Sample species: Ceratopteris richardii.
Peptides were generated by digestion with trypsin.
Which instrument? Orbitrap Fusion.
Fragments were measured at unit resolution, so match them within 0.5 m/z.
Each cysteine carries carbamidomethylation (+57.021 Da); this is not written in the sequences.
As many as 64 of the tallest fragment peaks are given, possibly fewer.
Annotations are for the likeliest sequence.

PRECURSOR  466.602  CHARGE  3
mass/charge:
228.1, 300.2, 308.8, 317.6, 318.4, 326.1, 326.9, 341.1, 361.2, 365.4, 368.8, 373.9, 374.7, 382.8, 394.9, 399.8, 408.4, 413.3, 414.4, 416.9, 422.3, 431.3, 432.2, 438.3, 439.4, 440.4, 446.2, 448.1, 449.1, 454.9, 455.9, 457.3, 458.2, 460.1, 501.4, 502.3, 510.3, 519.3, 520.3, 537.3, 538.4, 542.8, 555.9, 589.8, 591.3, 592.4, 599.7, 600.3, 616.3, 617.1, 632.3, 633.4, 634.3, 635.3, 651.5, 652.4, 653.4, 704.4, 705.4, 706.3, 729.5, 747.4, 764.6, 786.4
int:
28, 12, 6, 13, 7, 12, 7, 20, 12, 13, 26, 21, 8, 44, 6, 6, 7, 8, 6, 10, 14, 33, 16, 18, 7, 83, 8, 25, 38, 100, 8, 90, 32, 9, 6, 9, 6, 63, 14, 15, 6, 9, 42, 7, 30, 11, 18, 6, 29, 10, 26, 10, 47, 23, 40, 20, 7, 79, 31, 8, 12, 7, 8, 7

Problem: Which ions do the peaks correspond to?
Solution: 361.2 [y2] | 519.3 [y4] | 634.3 [y5] | 747.4 [y6] | 431.3 [y7++] | 438.3 [b4] | 537.3 [b5] | 651.5 [b6] | 764.6 [b7] | 382.8 [b7++] | 440.4 [b8++] | 501.4 [y4-H2O] | 616.3 [y5-H2O] | 510.3 [b10-H2O++] | 439.4 [b4 13C] | 520.3 [y4 13C] | 538.4 [b5 13C] | 617.1 [y5-H2O 13C] | 652.4 [b6 13C]

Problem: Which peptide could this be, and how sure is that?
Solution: KPLVVNIDGTWR
ID confidence: firm

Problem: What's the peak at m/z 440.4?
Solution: It is b8++ at m/z 440.4: the first 8 residues (KPLVVNID), charge 2+.

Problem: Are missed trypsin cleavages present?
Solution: None present.

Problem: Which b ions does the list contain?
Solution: b4, b5, b6, b7 and b8.

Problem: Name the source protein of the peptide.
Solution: protein-serine/threonine phosphatase (KP509_12G034500, A0A8T2TR18), residues 266 to 277.